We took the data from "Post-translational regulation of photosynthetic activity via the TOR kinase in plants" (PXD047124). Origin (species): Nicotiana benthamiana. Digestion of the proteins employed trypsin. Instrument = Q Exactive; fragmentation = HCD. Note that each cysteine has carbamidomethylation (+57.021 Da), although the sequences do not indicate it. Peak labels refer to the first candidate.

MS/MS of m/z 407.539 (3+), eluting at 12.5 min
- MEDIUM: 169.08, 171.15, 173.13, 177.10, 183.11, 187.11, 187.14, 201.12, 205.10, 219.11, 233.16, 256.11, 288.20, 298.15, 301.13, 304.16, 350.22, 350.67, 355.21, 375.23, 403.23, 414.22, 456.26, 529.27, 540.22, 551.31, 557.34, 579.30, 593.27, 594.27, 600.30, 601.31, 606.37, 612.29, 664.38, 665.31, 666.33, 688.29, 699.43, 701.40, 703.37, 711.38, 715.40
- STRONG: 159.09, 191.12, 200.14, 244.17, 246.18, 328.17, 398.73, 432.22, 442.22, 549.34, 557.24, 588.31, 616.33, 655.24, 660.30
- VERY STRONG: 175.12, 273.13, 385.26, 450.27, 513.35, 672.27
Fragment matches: 246.18 y2, 304.16 internal VGF, 328.17 b3, 442.22 b4, 450.27 y4, 540.22 b5-NH3, 549.34 y5, 557.24 b5, 655.24 b6-NH3, 672.27 b6
Candidates:
1) RGNNDDVGFVK (prob. 0.99)
Formula: C51H81N17O18 | Monoisotopic mass: 1219.5945 Da | Matched intensity: 26% | Cleavages seen: 6 of 10 | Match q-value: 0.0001